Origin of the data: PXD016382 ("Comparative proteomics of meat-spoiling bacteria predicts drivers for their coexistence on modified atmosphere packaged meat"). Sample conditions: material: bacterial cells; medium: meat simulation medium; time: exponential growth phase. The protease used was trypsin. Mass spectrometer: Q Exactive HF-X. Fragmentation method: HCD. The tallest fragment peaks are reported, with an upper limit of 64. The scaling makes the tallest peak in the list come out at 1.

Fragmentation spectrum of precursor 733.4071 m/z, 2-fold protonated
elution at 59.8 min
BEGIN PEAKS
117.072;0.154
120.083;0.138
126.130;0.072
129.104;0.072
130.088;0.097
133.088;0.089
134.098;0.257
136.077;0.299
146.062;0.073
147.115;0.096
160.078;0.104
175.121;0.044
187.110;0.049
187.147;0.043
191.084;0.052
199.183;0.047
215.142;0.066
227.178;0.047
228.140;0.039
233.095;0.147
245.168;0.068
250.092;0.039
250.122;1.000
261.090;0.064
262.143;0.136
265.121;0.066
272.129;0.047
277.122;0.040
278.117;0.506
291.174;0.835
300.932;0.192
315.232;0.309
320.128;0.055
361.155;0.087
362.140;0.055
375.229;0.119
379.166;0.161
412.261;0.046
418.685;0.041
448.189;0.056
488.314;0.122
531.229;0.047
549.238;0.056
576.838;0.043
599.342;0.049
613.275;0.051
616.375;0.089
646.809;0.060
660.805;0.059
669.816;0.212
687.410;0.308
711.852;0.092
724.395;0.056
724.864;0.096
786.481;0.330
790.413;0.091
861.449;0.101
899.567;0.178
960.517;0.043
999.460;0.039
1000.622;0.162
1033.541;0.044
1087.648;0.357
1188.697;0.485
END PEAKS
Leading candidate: NYTSTLVAQLLDK - high
Modifications: none | Calculated monoisotopic mass: 1464.7824 Da | Explained intensity: 58% | Bonds covered: 11 of 12 | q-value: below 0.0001 | Observed mass: 1464.800 Da | Residues whose order the peaks leave open: N1-Y2
Peaks accounted for: 129.104 y1-H2O, 130.088 y1-NH3, 136.077 Imm-Y, 147.115 y1, 187.147 int(TL-CO), 199.183 int(LL-CO), 215.142 int(TL), 227.178 int(LL), 250.122 a2, 261.090 b2-NH3, 262.143 y2, 265.121 int(YT), 278.117 b2, 361.155 b3-H2O, 362.140 b3-NH3, 375.229 y3, 379.166 b3, 412.261 int(LVAQ), 448.189 b4-H2O, 488.314 y4, 549.238 b5-H2O, 599.342 y5-NH3, 616.375 y5, 687.410 y6, 724.395 parent-H2O^2+, 786.481 y7, 899.567 y8, 1000.622 y9, 1087.648 y10, 1188.697 y11